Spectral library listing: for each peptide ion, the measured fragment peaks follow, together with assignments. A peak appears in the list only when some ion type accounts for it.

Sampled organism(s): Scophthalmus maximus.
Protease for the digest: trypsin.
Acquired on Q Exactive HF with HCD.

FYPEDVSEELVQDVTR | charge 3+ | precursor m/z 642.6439
120.081 487 immonium F
136.076 568 immonium Y
175.119 547 y1
276.168 97 y2
283.144 535 a2
311.136 87 b2
342.131 312 int(PED)
359.198 92 y6^2+
375.233 239 y3
441.198 165 int(PEDV)
490.262 380 y4
528.228 68 int(PEDVS)
600.312 63 y5-18
601.296 128 y5-17
618.320 999 y5
717.388 679 y6
751.333 106 b6
799.394 78 y14-18^2+
808.391 193 y14^2+
812.454 63 y7-18
830.475 368 y7
959.525 236 y8
1088.546 70 y9
1096.445 185 b9
1175.603 161 y10
1389.679 74 y12
Confidence: 0.99